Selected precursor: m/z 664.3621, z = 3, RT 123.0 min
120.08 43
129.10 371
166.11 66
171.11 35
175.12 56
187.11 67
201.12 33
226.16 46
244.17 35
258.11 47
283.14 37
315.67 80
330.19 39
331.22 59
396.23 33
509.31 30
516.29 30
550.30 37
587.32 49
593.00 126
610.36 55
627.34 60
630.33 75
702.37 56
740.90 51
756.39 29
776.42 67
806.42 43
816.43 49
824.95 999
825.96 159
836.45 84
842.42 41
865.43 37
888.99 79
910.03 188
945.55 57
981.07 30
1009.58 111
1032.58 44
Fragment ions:
175.12: y1
331.22: y2
166.11: y2++
630.33: y5
315.67: y5++
842.42: y7
627.34: y11++
740.90: y13++
776.42: y14++
824.95: y15++
550.30: y15+++
888.99: y16++
593.00: y16+++
816.43: y15-NH3++
509.31: b10-H2O++
187.11: a2
226.16: internal-KP
283.14: internal-PAN
396.23: internal-PANI
Best match: DVKPANILIANPDSPDRR (prob. 0.99)
PTMs: none | Monoisotopic mass: 1990.0596 Da | Backbone bonds with an ion: 9 of 17 | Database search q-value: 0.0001 | Protein match: Serine/threonine-protein kinase PknF (pknF, P9WI75) | Taxon: Mycobacterium tuberculosis | Measured neutral mass: 1990.064 Da | Order not fixed by the main ion series: D1-V2, N6-I7, L8-N11, P12-D13, S14-D16

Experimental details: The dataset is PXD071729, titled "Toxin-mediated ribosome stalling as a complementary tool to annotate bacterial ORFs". Sample origin: Mycobacterium tuberculosis H37Rv. The proteins had been digested by trypsin. Instrument | Orbitrap Eclipse.